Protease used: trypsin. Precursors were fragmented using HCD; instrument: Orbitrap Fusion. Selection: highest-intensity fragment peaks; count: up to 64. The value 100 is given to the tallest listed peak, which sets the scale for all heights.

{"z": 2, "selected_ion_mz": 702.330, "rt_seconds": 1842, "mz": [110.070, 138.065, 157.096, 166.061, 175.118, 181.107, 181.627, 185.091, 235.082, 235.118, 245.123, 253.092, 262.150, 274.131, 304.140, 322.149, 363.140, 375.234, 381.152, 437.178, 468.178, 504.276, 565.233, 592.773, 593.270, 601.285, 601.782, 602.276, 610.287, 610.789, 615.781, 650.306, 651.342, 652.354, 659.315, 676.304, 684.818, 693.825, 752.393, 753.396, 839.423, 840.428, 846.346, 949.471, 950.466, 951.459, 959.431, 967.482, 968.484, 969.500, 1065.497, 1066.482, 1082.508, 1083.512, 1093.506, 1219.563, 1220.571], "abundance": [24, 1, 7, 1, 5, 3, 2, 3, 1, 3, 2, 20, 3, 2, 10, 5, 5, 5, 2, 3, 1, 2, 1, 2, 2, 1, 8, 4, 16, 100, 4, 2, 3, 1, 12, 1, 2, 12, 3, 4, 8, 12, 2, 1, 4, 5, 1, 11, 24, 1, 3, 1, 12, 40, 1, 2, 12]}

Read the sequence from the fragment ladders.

The uncharged mass of the precursor at m/z 702.330 (2+) is 1402.645 Da.

y series, read from the C-terminus, beginning at water plus a proton (19.018):
y1 175.118: +156.100 = R
y2 262.150: +87.032 = S
y3 375.234: +113.084 = L/I
y4 504.276: +129.042 = E
y5 651.342: +147.066 = F
y6 752.393: +101.051 = T
y7 839.423: +87.030 = S
y8 967.482: +128.059 = Q
y9 1082.508: +115.026 = D
y10 1219.563: +137.055 = H
Last y ion to MH+: 184.09 = a mass that would fit P + S

b series | from N-terminus | start H+ (1.007):
b2 185.091: +184.084 = a mass that would fit P + S
b3 322.149: +137.058 = H
b4 437.178: +115.029 = D
b5 565.233: +128.055 = Q

Putting the steps together: {184.084}HDQSTFELSR. This is not a full sequence. L stands for leucine or isoleucine, which have the same mass.

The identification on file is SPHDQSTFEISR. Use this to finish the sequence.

184.084 = SP (calculated 184.085)
Its calculated mass is 1402.648 Da, and the precursor gives 1402.645.

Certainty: 0.99
Fragment matches: H immonium at 110.070, a2 at 157.096, y1 at 175.118, b2 at 185.091, y2-NH3 at 245.123, y2 at 262.150, b3-H2O at 304.140, b3 at 322.149, y3 at 375.234, HDQ internal at 381.152, b4 at 437.178, y4 at 504.276, b5 at 565.233, y10-H2O²⁺ at 601.285, y10²⁺ at 610.287, y11-NH3²⁺ at 650.306, y5 at 651.342, y6 at 752.393, y7 at 839.423, y8-H2O at 949.471, y8 at 967.482, y9 at 1082.508, y10 at 1219.563